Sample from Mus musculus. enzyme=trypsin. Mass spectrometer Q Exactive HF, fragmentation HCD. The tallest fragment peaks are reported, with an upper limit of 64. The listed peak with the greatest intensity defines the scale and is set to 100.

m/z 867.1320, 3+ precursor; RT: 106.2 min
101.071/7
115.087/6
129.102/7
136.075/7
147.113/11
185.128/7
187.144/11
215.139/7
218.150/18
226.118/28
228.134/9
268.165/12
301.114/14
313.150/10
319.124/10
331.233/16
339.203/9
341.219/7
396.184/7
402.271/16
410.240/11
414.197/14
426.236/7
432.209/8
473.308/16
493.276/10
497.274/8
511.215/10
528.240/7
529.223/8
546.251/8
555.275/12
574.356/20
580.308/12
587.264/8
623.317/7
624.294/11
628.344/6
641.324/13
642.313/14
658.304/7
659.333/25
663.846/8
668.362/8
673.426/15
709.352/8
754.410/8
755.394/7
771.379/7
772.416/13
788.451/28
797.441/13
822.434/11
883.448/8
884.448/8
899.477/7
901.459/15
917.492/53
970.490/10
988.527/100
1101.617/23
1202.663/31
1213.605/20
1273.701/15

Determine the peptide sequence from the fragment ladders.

In neutral form, the 3+ precursor at m/z 867.1320 has a mass of 2598.374 Da.

y fragments, read from the C-terminus, starting with one water and one proton (19.018):
y1 147.113: +128.095 = K
y2 218.150: +71.037 = A
y3 331.233: +113.083 = L/I
y4 402.271: +71.038 = A
y5 473.308: +71.037 = A
y6 574.356: +101.048 = T
y7 673.426: +99.070 = V
y8 788.451: +115.025 = D
y9 917.492: +129.041 = E
y10 988.527: +71.035 = A
y11 1101.617: +113.090 = L/I
y12 1202.663: +101.046 = T
y13 1273.701: +71.038 = A
Remaining mass between the last y ion and MH+: 1325.68 = residues not identified by this step

b ladder, starting at 1.007 for a proton, read from the N-terminus:
b(n) 319.124: +318.117 = residues not identified by this step
b(n) 432.209: +113.085 = L/I
b(n) 546.251: +114.042 = N
b(n) 659.333: +113.082 = L/I
b(n) 772.416: +113.083 = L/I
b(n) 901.459: +129.043 = E
b(n) 1213.605: +312.146 = residues not identified by this step

Across the two ladders, b 1213.605 to the complement of y 1273.701: 113.08 = L/I

These steps get as far as {318.117}LNLLE{312.146}LATLAEDVTAALAK, leaving the gaps open. L stands for leucine or isoleucine, which have the same mass.

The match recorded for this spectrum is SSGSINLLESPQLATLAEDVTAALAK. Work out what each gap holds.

318.117 Da is SSGS, whose residues add up to 318.118.
312.146 Da is SPQ, whose residues add up to 312.143.
The peptide's calculated mass is 2598.375 Da.

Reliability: secure
Ion assignments: 101.071 -> immonium Q, 129.102 -> y1-18, 147.113 -> y1, 185.128 -> int. LA, 187.144 -> int. TL-28, 215.139 -> int. TL, 218.150 -> y2, 226.118 -> int. PQ, 228.134 -> int. IN, 301.114 -> b4-18, 313.150 -> int. SPQ, 319.124 -> b4, 331.233 -> y3, 339.203 -> int. PQL, 341.219 -> int. INL, 402.271 -> y4, 410.240 -> int. PQLA, 414.197 -> b5-18, 426.236 -> int. SPQL, 432.209 -> b5, 473.308 -> y5, 528.240 -> b6-18, 529.223 -> b6-17, 546.251 -> b6, 574.356 -> y6, 628.344 -> y13-18^2, 641.324 -> b7-18, 642.313 -> b7-17, 659.333 -> b7, 673.426 -> y7, 754.410 -> b8-18, 755.394 -> b8-17, 772.416 -> b8, 788.451 -> y8, 797.441 -> y16-18^2, 883.448 -> b9-18, 884.448 -> b9-18 13C, 899.477 -> y9-18, 901.459 -> b9, 917.492 -> y9, 970.490 -> b10-18, 988.527 -> y10, 1101.617 -> y11, 1202.663 -> y12, 1213.605 -> b12, 1273.701 -> y13